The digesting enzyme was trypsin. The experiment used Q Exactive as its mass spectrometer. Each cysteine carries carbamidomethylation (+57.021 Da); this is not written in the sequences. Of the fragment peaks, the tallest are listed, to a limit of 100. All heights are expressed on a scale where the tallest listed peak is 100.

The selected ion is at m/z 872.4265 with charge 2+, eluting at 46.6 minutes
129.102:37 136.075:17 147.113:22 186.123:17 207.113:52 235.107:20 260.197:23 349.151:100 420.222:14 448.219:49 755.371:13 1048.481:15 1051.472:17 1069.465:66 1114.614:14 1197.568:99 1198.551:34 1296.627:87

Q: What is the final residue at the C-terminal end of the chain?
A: K, that is, lysine.

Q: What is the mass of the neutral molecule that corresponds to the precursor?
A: In daltons, 1742.838, from (m/z − 1.00728) × 2.

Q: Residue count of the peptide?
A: The peptide has 15 residues.

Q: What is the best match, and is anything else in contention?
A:
1. AYNVVKDEEYSGEIK (near certain)

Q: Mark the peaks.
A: 129.102 = y1-H2O, 136.075 = imm(Y), 147.113 = y1, 207.113 = a2, 235.107 = b2, 260.197 = y2, 349.151 = b3, 420.222 = a4, 448.219 = b4, 755.371 = y13^2+, 1048.481 = b9, 1069.465 = y9, 1197.568 = y10, 1296.627 = y11

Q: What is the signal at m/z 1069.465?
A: The peak at m/z 1069.465 is assigned to y9, which represents the last 9 residues (DEEYSGEIK), charge 1+.

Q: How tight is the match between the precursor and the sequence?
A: Against the calculated m/z of 872.4254, the error is +1.2 ppm.

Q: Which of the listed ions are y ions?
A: y1, y2, y9, y10, y11 and y13.

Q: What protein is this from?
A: C2 domain-containing protein (LOC101247668, A0A3Q7ICL5), residues 103 to 117.